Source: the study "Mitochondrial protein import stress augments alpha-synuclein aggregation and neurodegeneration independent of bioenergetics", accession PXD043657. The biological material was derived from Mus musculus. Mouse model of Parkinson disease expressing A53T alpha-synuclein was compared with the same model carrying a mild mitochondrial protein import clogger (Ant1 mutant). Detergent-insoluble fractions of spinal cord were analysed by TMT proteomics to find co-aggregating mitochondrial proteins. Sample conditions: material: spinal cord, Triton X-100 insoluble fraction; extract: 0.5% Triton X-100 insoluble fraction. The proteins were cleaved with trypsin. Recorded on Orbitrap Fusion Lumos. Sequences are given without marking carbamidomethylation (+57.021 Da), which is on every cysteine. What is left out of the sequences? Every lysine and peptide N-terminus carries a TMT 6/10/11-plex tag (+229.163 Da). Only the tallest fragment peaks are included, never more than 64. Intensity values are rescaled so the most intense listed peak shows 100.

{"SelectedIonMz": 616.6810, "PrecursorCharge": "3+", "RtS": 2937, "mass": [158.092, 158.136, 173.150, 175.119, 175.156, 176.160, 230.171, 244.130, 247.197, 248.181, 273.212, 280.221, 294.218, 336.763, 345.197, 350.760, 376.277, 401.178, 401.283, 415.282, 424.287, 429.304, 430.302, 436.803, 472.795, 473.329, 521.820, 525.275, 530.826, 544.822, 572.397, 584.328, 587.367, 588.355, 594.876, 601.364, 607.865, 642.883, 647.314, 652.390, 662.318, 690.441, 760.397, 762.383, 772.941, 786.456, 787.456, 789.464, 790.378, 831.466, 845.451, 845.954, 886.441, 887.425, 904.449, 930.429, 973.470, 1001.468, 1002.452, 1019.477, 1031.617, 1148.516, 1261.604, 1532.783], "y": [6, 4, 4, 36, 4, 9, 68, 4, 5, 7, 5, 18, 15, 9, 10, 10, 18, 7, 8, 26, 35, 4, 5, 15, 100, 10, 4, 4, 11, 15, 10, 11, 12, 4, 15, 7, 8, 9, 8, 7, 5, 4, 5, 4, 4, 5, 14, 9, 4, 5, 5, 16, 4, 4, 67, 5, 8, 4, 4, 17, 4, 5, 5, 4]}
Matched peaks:
175.119,y1 +R
647.314,y5
760.397,y6 +I
904.449,y8 +GS
1019.477,y9 +N(deam)
1148.516,y10 +E
1261.604,y11 +L
294.218,b1 2+ +K
350.760,b2 2+ +L
415.282,b3 2+ +E
472.795,b4 2+ +N(deam)
544.822,b6 2+ +GS
601.364,b7 2+ +I
772.941,b10 2+ +TQN
158.092,y1-NH3
401.178,y3-NH3
886.441,y8-H2O
887.425,y8-NH3
1001.468,y9-H2O
1002.452,y9-NH3
642.883,b8-H2O 2+
230.171,whole tag
Top hit: KLEN(deam)GSITQNER (confidence 0.99)
Mods: deamidation on N4
Chemical formula: C72[13C]8H136N20[15N]2O27
Monoisotopic mass: 1847.0154 Da
Share of listed intensity explained: 55%
Bonds covered: 8 of 11
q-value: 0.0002
Observed mass: 1847.021 Da
Stretches of unproven order: G5-S6, T8-N10